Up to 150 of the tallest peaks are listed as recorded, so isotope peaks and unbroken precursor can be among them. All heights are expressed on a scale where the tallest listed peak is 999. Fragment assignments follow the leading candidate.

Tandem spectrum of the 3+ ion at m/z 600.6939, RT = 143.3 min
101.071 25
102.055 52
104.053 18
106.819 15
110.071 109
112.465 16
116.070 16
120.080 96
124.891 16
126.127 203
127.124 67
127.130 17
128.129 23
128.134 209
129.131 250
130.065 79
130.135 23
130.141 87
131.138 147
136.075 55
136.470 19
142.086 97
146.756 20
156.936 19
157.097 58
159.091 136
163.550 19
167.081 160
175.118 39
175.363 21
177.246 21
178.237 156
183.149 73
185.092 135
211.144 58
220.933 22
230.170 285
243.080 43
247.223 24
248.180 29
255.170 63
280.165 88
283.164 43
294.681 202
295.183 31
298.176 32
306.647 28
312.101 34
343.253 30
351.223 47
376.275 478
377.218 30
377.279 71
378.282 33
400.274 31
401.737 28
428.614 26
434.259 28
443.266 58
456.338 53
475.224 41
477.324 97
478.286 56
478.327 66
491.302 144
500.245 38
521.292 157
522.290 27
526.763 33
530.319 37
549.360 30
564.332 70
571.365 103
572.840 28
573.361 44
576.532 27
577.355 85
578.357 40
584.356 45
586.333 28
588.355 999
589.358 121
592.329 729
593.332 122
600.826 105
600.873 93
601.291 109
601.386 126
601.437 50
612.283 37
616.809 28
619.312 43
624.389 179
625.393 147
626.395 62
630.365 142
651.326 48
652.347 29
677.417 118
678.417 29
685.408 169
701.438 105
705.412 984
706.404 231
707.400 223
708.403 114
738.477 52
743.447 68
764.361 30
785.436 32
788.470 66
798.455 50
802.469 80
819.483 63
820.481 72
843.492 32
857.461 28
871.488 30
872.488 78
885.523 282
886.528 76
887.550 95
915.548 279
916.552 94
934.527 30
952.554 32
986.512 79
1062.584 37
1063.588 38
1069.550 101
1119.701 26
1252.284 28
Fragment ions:
  376.275 y1+
  491.302 y2+
  588.355 y3+
  294.681 y3++
  701.438 y4+
  351.223 y4++
  788.470 y5+
  885.523 y6+
  443.266 y6++
  434.259 b2+
  521.292 b3+
  592.329 b4+
  705.412 b5+
  802.469 b6+
  915.548 b7+
  564.332 a4+
  677.417 a5+
  887.550 a7+
  157.097 int(PS-CO)
  167.081 int(PS-H2O)
  183.149 int(IP-CO)
  185.092 int(PS)
  211.144 int(IP)
  280.165 int(IPS-H2O)
  298.176 int(IPS)
  120.080 immonium F
  230.170 whole tag
  126.127 tag reporter
  127.124 tag reporter
  127.130 tag reporter
  128.129 tag reporter
  128.134 tag reporter
  129.131 tag reporter
  130.135 tag reporter
  130.141 tag reporter
  131.138 tag reporter
  295.183 y3++ 13C
  377.279 y1+ 13C
  378.282 y1+ 13C2
  522.290 b3+ 13C
  589.358 y3+ 13C
  593.332 b4+ 13C
  678.417 a5+ 13C
  886.528 y6+ 13C
  916.552 b7+ 13C
First choice: (+229.16)-FGSAIPIPSLPDK(+229.16)
Probability correct: 0.99
Precursor mass error: +0.0 ppm | Cleavages seen: 11 of 12 | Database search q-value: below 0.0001 | Precursor neutral mass: 1799.060 Da | Order taken from the database: F1-G2

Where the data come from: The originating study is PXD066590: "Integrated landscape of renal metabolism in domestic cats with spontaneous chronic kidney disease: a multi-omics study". Origin (species): Felis catus. The sample: material: kidney medulla. Protease: trypsin. Tandem mass spectra were obtained on Orbitrap Fusion Lumos.